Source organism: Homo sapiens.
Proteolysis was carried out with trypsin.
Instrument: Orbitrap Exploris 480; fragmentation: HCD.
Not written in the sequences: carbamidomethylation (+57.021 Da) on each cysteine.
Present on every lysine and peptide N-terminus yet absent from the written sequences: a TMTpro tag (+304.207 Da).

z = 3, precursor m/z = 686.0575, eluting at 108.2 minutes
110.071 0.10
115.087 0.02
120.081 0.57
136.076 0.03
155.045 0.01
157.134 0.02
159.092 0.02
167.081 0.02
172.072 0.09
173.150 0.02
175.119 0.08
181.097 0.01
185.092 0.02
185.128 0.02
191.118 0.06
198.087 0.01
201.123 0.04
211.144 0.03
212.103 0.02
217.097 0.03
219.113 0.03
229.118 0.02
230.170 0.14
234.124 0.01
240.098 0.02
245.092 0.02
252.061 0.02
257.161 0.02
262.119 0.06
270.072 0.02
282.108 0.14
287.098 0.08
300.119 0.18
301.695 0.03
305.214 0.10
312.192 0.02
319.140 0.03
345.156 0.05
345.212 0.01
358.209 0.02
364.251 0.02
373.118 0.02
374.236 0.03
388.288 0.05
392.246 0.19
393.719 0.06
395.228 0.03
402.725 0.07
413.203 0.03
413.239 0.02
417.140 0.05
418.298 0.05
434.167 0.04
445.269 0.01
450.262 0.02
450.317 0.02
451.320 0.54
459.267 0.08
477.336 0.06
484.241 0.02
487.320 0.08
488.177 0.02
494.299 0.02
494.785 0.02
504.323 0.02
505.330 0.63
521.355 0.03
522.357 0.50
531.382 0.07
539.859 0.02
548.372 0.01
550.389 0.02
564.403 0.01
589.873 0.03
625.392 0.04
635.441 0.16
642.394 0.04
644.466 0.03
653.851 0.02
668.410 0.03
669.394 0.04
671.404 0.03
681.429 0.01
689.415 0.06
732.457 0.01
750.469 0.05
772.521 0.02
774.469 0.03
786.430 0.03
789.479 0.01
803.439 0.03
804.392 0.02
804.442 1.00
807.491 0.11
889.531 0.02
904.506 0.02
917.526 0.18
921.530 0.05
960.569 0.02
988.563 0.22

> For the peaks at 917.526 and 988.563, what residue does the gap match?
That is a gap of 71.037, so it matches alanine (A) (residue mass 71.037).

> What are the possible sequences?
SLPSDLAFNGDLAK (very strong)

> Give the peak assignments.
- Imm-F, 120.081
- int LA-28, 157.134
- int PS-18, 167.081
- int NG, 172.072
- int PS, 185.092
- int LA, 185.128
- int AF-28, 191.118
- int DL-28, 201.123
- int LP, 211.144
- int AF, 219.113
- int DL, 229.118
- int FN-28, 234.124
- int FN, 262.119
- int PSD-18, 282.108
- int NGD, 287.098
- int PSD, 300.119
- tag ion, 305.214
- int FNG, 319.140
- a1, 364.251
- b1, 392.246
- int LPSD, 413.203
- int FNGD, 434.167
- y1, 451.320
- a2, 477.336
- int PSDLA, 484.241
- b2-18, 487.320
- b2, 505.330
- y2, 522.357
- y3, 635.441
- b4-18, 671.404
- b4, 689.415
- y4-18, 732.457
- y4, 750.469
- b5-18, 786.430
- y5-18, 789.479
- b5, 804.442
- y5, 807.491
- a6, 889.531
- y6-17, 904.506
- b6, 917.526
- y6, 921.530
- a7, 960.569
- b7, 988.563